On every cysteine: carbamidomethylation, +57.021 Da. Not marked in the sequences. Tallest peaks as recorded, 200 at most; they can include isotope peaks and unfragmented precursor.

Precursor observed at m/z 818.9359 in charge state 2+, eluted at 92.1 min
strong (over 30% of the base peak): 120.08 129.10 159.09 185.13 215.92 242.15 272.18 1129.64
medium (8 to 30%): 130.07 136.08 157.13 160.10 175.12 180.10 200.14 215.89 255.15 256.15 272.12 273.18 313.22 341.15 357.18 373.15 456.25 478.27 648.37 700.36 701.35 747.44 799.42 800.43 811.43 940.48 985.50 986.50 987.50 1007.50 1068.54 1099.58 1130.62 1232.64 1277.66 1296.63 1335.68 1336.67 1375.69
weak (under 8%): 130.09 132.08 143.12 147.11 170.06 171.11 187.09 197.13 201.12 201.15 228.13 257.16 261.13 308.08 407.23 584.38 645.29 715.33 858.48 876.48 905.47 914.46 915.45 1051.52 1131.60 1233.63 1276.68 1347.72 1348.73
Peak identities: 129.10: y1-18, 130.09: y1-17, 136.08: immonium Y, 147.11: y1, 157.13: a2, 185.13: b2, 228.13: AGV internal, 242.15: b3, 272.12: GVD internal, 357.18: DLQ internal, 407.23: y3, 456.25: b5, 478.27: y4, 584.38: y6-64, 648.37: y6, 747.44: y7-64, 811.43: y7, 876.48: y8-64, 940.48: y8, 1051.52: y9-17, 1068.54: y9, 1296.63: y11
Ranking:
1) IAGVDLQEYGLAM[+15.9949]LK | 99%
Monoisotopic mass: 1635.8542 Da
Explained intensity: 30%
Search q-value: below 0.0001

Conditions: Species sampled: Streptococcus mutans serotype C. Sample conditions: material: cytoplasmic membrane; medium: Terleckyj defined medium; genotype: sfp deletion. Proteins were proteolysed with trypsin. Data acquired on Q Exactive HF.